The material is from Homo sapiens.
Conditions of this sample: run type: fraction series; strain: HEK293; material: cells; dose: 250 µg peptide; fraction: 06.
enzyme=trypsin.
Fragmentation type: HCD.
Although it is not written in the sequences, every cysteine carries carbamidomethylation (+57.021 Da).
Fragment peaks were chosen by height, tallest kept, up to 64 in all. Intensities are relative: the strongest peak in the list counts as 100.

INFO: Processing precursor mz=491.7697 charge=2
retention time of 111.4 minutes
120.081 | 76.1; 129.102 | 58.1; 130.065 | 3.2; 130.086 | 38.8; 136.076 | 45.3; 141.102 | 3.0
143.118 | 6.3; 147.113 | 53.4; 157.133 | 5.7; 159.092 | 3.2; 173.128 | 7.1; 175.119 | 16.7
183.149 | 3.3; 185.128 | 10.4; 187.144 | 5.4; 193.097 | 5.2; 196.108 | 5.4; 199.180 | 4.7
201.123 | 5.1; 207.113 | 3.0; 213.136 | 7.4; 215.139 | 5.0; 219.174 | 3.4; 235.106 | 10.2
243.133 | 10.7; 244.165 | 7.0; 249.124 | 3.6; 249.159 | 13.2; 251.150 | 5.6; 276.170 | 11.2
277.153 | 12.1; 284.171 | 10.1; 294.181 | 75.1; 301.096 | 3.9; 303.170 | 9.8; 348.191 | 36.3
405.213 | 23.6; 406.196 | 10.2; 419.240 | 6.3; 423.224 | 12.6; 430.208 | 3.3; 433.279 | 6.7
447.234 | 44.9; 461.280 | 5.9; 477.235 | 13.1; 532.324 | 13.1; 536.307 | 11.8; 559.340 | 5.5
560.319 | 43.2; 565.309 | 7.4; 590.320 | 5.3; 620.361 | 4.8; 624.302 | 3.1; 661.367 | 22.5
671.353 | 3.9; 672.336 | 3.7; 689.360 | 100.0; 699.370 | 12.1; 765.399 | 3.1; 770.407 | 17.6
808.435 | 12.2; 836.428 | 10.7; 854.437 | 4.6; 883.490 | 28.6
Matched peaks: 120.081 -> immonium F, 294.181 -> y2, 129.102 -> y1-H2O, 147.113 -> y1, 136.076 -> immonium Y, 130.086 -> y1-NH3, 348.191 -> int IAY, 883.490 -> y7, 405.213 -> y3-H2O, 770.407 -> y6, 477.235 -> int AYIE, 423.224 -> y3, 277.153 -> y2-NH3, 699.370 -> y5, 536.307 -> y4, 276.170 -> y2-H2O, 243.133 -> int IE, 185.128 -> a2, 406.196 -> y3-NH3, 235.106 -> int AY, 215.139 -> int IE-CO, 207.113 -> int AY-CO
Assignment: [+42.0106]-GIAYIEFK [strong]
Molecular formula: C48H71N9O13
Error: +7.8 ppm
Matched intensity: 56%
Backbone bonds with an ion: 7 of 7
Neutral mass: 981.525 Da
Order not fixed by the main ion series: none